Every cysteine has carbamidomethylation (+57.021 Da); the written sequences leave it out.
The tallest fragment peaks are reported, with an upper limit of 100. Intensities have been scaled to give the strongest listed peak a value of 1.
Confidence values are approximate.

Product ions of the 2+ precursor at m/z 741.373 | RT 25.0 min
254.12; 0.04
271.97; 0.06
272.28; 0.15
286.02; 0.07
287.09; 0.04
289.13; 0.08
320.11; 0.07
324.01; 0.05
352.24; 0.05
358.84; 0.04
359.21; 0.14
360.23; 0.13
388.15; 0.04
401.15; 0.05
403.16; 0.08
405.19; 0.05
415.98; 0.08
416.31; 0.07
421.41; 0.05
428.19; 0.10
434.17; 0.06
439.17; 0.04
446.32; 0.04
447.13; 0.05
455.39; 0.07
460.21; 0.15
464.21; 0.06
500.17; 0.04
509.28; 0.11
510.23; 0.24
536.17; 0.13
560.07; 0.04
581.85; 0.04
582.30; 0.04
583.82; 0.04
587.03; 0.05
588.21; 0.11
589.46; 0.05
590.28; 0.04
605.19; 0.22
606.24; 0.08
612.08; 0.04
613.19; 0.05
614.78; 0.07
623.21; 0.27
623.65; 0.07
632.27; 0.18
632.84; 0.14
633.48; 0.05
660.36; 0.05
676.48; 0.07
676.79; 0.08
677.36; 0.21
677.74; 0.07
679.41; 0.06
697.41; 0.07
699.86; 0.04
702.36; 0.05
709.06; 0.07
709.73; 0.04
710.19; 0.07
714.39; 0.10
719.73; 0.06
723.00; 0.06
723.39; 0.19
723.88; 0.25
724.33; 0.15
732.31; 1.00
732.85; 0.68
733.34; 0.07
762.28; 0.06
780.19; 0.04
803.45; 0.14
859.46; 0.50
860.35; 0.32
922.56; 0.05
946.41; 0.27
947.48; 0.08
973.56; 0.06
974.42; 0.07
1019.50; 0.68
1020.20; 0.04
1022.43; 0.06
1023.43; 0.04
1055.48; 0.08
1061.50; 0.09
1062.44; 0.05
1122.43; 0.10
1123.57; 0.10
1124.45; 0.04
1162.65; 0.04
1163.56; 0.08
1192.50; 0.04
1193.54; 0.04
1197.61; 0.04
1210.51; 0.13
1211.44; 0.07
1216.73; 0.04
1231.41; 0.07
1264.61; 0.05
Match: [Acetyl]-SHGGGAAVTLNDGRK (fairly confident, 95%)
Modified residues: acetylation on the N-terminus; Formula: C60H100N22O22; Explained intensity: 16%; Bonds covered: 6 of 14; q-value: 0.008; Organism: Prymnesium parvum
Interpreted peaks:
732.31 → precursor-H2O++
803.45 → y7
509.28 → b6
1122.43 → b12
973.56 → y9
762.28 → b9-H2O
679.41 → b8
589.46 → y5
702.36 → y6
324.01 → b3
1197.61 → y13-H2O

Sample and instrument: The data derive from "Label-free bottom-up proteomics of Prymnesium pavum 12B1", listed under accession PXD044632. The sample comes from Prymnesium parvum. Experimental condition: strain: 12B1; material: lyophilized cell pellet; extract: tryptic peptides (urea/SDS lysate). Digestion was done with trypsin. Acquisition: CID on Orbitrap Fusion. Fragment masses are of low resolution, good to about 0.5 m/z.